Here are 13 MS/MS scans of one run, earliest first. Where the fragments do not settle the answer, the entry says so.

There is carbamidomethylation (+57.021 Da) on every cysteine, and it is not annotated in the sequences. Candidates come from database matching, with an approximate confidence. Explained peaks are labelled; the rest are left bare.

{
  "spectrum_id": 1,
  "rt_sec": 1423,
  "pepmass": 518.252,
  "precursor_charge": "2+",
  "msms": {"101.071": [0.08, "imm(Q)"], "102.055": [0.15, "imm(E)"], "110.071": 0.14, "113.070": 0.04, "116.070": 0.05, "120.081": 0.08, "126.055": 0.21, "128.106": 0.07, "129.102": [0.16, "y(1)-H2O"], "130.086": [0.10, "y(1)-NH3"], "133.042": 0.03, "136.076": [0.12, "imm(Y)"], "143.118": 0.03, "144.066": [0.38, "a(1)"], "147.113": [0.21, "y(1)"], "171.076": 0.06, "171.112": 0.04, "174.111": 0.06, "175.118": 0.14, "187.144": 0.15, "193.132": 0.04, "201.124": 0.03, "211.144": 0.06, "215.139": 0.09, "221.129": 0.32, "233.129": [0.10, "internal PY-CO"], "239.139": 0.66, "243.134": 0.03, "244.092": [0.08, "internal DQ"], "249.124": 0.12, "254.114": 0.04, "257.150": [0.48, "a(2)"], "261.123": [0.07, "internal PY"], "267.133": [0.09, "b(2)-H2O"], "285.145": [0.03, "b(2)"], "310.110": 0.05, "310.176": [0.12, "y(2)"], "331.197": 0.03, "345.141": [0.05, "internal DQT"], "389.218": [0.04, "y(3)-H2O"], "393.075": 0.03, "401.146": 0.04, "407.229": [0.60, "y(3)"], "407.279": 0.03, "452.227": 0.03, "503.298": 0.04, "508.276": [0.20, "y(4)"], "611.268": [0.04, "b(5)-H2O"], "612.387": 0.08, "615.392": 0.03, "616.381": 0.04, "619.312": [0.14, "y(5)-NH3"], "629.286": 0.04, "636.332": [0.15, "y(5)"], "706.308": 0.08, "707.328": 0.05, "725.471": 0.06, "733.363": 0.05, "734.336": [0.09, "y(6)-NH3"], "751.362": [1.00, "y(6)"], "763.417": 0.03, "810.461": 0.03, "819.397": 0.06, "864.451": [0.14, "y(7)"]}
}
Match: [+42.0106]-EIDQTPYK
How sure: almost certain, 99%
From protein: Aldehyde oxidase (AOX1, Q06278)

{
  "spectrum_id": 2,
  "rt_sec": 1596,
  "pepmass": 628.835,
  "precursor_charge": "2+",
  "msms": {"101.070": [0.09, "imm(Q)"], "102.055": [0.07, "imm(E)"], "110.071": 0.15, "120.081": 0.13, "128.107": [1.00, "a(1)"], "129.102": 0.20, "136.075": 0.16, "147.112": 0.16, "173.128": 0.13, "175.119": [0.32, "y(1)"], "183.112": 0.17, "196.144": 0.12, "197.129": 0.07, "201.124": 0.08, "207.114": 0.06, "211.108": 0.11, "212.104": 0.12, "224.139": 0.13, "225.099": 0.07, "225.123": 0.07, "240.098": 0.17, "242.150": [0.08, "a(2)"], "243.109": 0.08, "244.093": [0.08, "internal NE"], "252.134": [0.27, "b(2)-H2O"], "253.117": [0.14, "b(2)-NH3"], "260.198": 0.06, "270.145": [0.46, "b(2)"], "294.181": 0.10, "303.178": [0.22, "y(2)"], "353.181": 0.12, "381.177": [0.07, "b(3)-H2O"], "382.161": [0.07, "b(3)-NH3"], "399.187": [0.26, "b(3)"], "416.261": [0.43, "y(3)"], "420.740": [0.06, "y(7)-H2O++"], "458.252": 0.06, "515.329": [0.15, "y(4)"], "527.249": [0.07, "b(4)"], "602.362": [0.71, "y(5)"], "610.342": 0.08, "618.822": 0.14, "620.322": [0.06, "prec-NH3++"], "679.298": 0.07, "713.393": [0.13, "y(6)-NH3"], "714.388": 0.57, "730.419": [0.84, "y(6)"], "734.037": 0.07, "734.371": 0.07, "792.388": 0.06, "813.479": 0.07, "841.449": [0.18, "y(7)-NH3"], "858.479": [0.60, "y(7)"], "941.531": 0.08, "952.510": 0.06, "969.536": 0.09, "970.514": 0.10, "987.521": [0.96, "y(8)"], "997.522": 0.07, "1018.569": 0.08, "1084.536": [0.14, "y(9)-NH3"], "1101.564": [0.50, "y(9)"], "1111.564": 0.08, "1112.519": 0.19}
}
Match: [+42.0106]-LNEQQSVLQR
How sure: almost certain, 99%
From protein: Structural maintenance of chromosomes protein 1A (SMC1A, Q14683)

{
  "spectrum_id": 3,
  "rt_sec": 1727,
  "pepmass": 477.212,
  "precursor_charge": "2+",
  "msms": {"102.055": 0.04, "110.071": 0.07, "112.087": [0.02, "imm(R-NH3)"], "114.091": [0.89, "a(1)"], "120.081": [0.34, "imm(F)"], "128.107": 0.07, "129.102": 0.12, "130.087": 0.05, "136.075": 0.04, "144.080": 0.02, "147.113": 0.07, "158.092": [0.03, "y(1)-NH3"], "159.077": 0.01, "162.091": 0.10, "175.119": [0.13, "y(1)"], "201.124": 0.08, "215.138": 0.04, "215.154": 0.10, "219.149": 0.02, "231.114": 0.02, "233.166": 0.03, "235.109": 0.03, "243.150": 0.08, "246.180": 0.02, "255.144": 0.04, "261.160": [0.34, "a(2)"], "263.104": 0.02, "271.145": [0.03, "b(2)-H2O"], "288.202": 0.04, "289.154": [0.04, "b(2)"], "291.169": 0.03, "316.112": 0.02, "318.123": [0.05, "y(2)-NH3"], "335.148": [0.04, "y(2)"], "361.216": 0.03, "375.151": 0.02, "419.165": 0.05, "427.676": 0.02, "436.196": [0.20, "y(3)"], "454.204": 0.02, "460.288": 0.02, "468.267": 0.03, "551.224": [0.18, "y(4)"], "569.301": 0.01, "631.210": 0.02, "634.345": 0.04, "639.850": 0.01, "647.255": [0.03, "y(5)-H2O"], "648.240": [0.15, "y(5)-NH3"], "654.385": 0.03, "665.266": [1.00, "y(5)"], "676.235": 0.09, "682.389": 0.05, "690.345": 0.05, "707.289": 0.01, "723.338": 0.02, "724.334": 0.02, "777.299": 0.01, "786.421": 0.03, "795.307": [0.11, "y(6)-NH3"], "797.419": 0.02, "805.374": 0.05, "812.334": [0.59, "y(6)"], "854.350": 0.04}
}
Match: [+42.0106]-VFNDTCR
How sure: almost certain, 99%
From protein: Leucine-rich PPR motif-containing protein, mitochondrial (LRPPRC, P42704)

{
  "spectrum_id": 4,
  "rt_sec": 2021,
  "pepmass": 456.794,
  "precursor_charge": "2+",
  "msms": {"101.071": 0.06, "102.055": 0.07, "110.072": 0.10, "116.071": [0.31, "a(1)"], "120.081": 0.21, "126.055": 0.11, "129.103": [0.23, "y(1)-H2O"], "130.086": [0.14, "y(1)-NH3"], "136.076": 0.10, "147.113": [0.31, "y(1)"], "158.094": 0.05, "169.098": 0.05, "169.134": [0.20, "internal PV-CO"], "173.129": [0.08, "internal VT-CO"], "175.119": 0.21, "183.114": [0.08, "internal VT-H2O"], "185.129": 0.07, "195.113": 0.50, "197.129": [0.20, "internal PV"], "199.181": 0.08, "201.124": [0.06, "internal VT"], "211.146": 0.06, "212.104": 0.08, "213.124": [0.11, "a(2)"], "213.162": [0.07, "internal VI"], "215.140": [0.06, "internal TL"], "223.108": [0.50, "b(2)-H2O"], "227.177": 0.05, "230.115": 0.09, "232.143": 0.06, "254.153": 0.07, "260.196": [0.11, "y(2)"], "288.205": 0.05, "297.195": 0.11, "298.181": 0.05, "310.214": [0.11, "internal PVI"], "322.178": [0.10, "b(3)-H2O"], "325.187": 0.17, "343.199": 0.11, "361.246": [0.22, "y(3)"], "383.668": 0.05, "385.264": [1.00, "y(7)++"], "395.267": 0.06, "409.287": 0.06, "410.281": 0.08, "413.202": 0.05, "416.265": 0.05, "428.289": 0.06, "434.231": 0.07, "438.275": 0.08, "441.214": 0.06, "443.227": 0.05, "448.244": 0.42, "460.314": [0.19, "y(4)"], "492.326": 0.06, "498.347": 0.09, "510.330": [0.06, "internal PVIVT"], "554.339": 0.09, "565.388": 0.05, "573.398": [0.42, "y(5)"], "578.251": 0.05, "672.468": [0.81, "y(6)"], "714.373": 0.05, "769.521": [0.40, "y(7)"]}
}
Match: [+42.0106]-TPVIVTLK
How sure: almost certain, 99%
From protein: Hypoxia up-regulated protein 1 (HYOU1, Q9Y4L1)

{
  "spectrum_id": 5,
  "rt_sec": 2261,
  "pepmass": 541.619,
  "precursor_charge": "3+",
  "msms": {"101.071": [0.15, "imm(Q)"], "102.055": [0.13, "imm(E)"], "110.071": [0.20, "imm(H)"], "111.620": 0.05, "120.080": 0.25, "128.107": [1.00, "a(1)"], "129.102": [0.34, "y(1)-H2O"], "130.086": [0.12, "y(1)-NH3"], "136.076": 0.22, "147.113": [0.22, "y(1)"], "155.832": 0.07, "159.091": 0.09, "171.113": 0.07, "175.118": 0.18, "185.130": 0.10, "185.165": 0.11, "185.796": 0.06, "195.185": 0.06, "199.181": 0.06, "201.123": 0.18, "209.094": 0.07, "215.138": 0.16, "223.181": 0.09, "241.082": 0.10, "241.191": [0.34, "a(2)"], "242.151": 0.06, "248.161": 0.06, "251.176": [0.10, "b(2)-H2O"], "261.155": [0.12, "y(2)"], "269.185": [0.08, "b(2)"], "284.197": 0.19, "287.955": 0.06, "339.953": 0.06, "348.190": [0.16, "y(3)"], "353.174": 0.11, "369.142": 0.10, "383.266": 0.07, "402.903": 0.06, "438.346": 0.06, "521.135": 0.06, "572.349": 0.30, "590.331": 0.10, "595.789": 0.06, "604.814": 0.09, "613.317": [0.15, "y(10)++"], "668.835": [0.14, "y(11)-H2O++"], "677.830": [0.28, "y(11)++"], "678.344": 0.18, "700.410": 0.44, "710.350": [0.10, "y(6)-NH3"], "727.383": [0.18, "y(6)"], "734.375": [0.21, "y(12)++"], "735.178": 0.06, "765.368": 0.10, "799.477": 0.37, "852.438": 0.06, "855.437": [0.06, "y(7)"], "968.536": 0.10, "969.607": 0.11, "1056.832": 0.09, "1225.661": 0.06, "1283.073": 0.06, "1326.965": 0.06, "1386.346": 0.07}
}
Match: [+42.0106]-LLEEQLQHEISNK
How sure: almost certain, 99%
From protein: Kinectin (KTN1, Q86UP2)

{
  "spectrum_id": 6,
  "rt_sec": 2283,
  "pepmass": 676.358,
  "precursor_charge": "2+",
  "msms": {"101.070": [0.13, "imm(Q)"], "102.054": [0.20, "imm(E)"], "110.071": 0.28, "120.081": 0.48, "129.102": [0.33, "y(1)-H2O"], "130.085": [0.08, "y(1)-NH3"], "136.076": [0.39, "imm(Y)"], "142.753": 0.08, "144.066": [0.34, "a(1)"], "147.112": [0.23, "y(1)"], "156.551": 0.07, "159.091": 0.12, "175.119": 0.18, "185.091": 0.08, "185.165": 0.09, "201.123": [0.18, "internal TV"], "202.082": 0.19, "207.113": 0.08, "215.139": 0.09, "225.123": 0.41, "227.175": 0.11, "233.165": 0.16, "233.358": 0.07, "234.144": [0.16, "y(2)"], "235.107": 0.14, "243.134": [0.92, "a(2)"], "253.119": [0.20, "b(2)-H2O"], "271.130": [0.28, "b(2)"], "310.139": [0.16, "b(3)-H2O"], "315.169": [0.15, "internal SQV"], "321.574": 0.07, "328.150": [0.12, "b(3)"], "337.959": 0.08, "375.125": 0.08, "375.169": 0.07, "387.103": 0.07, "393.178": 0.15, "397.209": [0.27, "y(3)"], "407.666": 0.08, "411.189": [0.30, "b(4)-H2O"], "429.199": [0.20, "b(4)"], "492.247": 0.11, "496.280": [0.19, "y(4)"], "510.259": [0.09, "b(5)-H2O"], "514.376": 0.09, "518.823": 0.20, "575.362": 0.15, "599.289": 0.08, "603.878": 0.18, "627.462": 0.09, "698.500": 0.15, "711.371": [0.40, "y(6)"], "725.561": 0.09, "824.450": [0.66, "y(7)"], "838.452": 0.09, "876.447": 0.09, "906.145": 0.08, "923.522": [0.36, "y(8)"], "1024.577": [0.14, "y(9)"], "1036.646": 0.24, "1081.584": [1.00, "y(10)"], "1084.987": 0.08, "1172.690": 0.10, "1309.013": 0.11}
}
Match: [+42.0106]-EVGTVLSQVYSK
How sure: almost certain, 99%
From protein: Apolipoprotein B-100 (APOB, P04114)

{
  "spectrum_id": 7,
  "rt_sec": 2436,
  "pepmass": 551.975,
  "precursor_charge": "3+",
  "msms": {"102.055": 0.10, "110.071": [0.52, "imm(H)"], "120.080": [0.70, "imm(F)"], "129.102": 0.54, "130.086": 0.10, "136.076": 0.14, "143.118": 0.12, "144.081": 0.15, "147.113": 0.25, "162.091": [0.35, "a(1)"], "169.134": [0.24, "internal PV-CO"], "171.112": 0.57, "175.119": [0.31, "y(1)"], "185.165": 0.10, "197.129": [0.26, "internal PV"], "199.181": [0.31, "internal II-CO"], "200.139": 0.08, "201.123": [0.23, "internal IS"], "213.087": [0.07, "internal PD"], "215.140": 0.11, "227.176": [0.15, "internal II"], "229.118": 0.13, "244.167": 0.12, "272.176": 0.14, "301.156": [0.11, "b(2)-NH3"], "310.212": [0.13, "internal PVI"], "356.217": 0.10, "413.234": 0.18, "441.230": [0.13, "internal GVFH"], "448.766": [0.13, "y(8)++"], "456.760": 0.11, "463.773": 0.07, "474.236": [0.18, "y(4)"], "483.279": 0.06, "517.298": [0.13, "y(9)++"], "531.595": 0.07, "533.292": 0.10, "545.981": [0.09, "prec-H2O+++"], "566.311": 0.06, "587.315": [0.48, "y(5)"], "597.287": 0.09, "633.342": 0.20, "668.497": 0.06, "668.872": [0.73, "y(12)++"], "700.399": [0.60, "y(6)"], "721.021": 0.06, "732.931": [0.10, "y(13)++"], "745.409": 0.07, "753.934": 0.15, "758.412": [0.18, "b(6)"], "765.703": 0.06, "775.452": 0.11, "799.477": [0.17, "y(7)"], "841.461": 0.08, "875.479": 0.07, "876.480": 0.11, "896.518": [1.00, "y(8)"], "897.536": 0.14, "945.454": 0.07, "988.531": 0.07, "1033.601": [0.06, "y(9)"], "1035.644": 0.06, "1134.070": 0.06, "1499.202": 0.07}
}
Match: [+42.0106]-FKGVFHPVIISPDR
How sure: almost certain, 98%
From protein: Aldehyde oxidase (AOX1, Q06278)

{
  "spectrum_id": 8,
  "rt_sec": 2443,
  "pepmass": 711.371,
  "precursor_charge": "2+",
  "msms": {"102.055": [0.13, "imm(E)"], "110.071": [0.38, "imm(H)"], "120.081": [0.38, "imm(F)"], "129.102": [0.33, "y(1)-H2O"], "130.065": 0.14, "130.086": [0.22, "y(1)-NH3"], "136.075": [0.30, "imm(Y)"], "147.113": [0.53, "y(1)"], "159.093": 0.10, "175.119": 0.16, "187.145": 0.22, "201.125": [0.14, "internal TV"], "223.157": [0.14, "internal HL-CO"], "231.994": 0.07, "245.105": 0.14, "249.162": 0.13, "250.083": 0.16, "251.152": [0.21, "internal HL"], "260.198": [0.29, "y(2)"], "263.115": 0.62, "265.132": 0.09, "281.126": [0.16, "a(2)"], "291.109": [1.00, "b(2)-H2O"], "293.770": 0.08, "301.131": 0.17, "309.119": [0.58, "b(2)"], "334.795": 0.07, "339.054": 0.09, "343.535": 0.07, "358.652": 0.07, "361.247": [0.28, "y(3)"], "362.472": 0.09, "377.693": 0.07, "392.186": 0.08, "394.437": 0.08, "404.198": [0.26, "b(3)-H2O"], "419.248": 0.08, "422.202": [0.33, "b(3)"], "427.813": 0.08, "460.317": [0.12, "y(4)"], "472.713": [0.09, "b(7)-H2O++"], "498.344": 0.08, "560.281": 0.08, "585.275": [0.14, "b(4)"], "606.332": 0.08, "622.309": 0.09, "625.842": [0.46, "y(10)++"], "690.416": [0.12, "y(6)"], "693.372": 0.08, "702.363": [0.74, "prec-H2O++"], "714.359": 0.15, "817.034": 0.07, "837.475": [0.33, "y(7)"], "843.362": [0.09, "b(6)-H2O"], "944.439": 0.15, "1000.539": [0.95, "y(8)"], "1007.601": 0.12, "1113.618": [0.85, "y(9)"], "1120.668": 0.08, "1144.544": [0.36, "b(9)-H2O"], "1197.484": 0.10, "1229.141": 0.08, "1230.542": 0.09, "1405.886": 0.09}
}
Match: [+42.0106]-EHLYFETVTIK
How sure: almost certain, 99%

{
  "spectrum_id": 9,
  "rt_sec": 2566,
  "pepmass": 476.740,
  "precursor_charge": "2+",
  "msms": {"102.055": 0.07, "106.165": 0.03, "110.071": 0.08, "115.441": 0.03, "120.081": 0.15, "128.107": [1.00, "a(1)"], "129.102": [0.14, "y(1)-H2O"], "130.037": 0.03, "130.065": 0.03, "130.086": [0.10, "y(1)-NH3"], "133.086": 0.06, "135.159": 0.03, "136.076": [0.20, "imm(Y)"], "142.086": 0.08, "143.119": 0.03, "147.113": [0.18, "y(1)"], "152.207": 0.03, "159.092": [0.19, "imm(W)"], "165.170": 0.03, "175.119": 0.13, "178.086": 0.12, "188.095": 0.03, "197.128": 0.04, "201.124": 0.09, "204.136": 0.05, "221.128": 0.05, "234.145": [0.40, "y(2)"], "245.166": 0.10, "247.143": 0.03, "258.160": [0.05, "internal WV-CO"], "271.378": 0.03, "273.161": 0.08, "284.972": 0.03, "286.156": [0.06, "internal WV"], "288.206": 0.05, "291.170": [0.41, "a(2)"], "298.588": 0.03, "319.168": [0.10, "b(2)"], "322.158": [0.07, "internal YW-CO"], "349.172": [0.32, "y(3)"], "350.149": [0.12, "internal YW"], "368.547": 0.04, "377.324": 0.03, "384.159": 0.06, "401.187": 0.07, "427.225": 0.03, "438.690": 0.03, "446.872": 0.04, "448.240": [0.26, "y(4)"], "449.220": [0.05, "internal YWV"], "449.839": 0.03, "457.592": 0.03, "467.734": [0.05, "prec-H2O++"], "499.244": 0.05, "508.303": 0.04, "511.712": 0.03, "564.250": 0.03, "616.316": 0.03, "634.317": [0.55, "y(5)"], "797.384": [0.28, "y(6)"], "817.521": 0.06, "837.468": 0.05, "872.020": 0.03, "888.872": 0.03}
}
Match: [+42.0106]-LYWVDSK
How sure: almost certain, 99%

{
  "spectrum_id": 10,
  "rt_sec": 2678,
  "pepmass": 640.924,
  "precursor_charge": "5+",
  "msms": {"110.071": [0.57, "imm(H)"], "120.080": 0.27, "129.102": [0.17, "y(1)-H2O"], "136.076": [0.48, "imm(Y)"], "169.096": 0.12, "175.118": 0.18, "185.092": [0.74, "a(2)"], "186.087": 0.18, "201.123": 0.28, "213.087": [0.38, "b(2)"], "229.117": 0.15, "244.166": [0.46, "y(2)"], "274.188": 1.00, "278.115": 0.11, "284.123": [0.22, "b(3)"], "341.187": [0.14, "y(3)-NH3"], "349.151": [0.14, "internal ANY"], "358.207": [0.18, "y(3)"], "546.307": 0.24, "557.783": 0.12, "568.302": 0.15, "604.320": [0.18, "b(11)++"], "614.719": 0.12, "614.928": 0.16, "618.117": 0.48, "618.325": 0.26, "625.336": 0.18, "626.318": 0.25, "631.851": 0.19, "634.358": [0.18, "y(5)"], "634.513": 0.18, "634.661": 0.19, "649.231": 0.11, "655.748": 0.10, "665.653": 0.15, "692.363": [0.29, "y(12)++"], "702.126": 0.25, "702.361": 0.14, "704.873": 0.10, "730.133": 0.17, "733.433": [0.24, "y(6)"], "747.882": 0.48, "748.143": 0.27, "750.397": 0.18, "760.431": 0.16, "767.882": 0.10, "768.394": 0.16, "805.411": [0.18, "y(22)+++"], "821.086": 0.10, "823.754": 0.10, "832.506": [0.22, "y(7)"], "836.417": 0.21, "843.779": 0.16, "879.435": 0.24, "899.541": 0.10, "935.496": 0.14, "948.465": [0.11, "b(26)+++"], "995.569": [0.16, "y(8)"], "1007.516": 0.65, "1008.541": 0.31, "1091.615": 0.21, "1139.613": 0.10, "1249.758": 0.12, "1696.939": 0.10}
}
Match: DPANYILHAVLVHSGDN[+0.9840]HGGHYVVYLNPK
How sure: about even, 50%
Other candidates: DPAN[+0.9840]YILHAVLVHSGDNHGGHYVVYLNPK, less likely, 30%; DPANYILHAVLVHSGDNHGGHYVVYLNPK selected as M+1, less likely, 5%
From protein: Ubiquitin carboxyl-terminal hydrolase 7 (USP7, Q93009)

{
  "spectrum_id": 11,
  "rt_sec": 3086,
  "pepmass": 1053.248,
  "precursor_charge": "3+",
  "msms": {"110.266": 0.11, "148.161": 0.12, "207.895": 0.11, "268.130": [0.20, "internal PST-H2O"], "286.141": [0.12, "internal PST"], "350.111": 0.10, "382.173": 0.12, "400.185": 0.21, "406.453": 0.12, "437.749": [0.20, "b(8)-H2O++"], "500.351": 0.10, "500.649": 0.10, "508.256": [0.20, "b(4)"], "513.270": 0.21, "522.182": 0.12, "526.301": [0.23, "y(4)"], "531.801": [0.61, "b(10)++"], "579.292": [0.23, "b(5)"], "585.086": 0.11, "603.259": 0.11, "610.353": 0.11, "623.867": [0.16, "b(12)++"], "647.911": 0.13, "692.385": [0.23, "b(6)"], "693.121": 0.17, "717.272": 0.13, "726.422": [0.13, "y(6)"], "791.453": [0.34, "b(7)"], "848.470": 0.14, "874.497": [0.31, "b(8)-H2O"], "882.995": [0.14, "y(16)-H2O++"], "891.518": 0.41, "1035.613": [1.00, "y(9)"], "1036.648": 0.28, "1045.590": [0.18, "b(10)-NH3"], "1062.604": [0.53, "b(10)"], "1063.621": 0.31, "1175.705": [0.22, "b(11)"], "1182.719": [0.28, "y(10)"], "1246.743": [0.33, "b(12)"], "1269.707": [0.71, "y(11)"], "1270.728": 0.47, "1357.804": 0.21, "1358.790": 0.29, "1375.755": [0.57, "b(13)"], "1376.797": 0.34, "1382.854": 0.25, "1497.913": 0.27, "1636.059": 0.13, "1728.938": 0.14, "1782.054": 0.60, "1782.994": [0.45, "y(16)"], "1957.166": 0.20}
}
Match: QLHEAIVTLGLAEPSTN[+0.9840]ISFPLVTVHLEK
How sure: about even, 50%
Other candidates: QLHEAIVTLGLAEPSTNISFPLVTVHLEK selected as M+1, less likely, 35%
From protein: Leucine-rich PPR motif-containing protein, mitochondrial (LRPPRC, P42704)

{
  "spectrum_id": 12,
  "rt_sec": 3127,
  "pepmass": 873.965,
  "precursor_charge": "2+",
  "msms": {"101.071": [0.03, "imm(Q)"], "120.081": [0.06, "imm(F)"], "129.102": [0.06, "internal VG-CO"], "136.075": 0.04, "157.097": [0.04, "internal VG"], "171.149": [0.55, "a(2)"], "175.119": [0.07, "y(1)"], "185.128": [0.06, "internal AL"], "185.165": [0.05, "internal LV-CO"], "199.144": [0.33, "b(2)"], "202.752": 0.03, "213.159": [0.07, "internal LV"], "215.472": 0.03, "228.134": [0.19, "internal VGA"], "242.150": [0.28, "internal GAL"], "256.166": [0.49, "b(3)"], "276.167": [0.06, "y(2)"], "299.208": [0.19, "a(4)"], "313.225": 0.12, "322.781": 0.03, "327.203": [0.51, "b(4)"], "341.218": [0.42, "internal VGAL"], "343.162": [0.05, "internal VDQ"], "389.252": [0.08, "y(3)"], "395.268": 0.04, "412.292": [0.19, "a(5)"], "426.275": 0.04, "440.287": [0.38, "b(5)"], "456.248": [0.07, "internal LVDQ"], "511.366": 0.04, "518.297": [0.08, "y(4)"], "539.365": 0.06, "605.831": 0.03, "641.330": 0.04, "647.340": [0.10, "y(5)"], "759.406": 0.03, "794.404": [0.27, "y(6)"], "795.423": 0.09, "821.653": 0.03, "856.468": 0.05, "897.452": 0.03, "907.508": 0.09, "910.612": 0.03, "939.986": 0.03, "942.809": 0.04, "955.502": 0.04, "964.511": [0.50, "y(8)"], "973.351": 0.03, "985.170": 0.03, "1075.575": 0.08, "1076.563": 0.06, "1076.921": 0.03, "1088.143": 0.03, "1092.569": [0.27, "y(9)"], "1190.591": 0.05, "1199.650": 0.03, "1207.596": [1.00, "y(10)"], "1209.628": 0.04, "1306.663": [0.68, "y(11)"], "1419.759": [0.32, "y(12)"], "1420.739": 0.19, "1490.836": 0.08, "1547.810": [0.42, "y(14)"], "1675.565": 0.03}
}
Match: VVGALVDQGIFEELTR selected as M+1
How sure: highly likely, 90%
From protein: TBC1 domain family member 9B (TBC1D9B, Q66K14)

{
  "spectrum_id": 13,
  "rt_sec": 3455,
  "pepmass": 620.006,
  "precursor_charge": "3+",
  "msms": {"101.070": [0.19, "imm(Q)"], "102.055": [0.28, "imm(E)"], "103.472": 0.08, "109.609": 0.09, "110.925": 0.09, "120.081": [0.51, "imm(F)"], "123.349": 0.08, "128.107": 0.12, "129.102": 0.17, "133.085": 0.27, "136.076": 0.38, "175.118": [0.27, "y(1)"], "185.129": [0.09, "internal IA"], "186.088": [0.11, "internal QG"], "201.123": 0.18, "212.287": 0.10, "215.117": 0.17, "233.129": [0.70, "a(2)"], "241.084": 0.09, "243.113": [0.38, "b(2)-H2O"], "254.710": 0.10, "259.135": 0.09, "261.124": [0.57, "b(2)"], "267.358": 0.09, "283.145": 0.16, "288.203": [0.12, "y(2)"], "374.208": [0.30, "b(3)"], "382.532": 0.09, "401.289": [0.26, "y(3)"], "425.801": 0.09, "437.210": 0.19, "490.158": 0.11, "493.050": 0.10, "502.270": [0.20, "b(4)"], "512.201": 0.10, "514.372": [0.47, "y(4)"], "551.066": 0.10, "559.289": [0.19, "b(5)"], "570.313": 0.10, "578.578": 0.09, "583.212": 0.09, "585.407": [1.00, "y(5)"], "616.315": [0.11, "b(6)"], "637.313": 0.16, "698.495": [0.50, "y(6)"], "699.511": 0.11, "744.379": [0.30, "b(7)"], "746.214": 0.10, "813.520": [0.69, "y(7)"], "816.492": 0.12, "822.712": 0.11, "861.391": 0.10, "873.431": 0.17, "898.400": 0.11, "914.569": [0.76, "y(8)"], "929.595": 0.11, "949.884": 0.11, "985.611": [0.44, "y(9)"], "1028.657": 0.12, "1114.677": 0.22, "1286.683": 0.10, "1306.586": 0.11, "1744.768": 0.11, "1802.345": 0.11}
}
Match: [+42.0106]-AFLQGGQEATDIALLLR
How sure: almost certain, 99%
From protein: Dynactin subunit 1 (DCTN1, Q14203)

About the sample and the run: Source species: Homo sapiens. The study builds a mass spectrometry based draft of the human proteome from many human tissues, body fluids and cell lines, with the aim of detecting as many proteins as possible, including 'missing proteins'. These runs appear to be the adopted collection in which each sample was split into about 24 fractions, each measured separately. The enzyme used for digestion was trypsin. How were the ions fragmented? By HCD.